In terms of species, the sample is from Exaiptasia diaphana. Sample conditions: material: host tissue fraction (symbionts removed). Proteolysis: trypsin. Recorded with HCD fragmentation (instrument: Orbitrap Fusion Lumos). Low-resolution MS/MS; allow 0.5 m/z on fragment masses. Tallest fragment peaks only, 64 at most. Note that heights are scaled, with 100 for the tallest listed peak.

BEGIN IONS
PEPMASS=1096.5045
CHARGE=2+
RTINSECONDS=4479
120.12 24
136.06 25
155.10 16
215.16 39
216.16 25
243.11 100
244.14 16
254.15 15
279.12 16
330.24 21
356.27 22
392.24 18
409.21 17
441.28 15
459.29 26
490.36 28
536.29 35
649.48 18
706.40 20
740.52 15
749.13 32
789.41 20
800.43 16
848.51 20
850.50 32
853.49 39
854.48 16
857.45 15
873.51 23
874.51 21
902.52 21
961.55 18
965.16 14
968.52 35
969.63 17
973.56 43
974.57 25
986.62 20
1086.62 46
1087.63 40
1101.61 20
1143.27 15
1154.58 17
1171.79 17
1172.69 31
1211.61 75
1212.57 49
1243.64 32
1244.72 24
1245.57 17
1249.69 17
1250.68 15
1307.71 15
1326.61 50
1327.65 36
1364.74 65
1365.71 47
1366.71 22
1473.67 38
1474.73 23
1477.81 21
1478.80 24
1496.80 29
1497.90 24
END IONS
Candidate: IEIESFFDGE(+57.02)DFSETLTR [80%]; alternatively IEIESFFD(+57.02)GEDFSETLTR [5%]; alternatively other [15%]
Protein: Uncharacterized protein (A0A913YB00); Taxon: Exaiptasia diaphana; Observed mass: 2190.994 Da
Fragment ions for the first candidate:
immonium F: 120.12
a2: 215.16
b2: 243.11
b3: 356.27
y4: 490.36
y6: 706.40
b7-H2O: 848.51
y7: 853.49
y7 iso1: 854.48
y8: 968.52
y8 iso1: 969.63
y9: 1154.58
y10: 1211.61
y10 iso1: 1212.57
y11: 1326.61
y11 iso1: 1327.65
y12: 1473.67
y12 iso1: 1474.73